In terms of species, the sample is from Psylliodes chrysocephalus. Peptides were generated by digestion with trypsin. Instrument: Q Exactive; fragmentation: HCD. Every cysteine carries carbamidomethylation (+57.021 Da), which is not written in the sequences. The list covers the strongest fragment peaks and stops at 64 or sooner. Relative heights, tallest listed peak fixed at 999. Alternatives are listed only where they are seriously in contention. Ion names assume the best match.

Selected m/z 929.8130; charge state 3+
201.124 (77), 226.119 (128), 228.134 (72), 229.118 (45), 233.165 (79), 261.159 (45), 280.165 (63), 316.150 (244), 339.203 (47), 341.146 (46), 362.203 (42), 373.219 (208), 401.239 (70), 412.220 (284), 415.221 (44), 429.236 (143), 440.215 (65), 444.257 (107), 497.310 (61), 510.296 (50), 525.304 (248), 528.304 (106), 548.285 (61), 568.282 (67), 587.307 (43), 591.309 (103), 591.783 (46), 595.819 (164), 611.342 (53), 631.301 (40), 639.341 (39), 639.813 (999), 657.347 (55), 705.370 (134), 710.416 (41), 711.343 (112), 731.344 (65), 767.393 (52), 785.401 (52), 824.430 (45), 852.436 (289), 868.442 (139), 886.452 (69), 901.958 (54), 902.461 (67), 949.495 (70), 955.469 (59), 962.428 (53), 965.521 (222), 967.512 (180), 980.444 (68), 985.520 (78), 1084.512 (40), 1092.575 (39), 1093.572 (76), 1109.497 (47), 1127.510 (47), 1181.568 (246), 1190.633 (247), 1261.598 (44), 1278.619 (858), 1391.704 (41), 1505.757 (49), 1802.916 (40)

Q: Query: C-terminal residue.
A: Lysine (K).

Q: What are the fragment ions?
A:
y3+: 362.203
y4+: 548.285
y5+: 711.343
y6+: 824.430
y7+: 955.469
y8+: 1084.512
y9+: 1181.568
y10+: 1278.619
y10++: 639.813
y11+: 1391.704
y12+: 1505.757
y15+: 1802.916
y15++: 901.958
b2+: 201.124
b3+: 316.150
b4+: 429.236
b5+: 528.304
b6+: 657.347
b7+: 785.401
b8+: 886.452
b9+: 985.520
y10-NH3+: 1261.598
y10-NH3++: 631.301
b5-H2O+: 510.296
b6-H2O+: 639.341
b7-H2O+: 767.393
b8-H2O+: 868.442
b9-H2O+: 967.512
a4+: 401.239
int IN: 228.134
int LD: 229.118
int PSIN: 412.220
int PSINL: 525.304
int PPEMI: 568.282
int PPEMIY: 731.344
y15++ M+1: 902.461

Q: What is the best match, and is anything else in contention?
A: SLDIVEQTVPSINLPPEMIYWNTK
ID confidence: almost certain, 99%
Alternatives: none

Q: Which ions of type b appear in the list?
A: b2, b3, b4, b5, b6, b7, b8 and b9.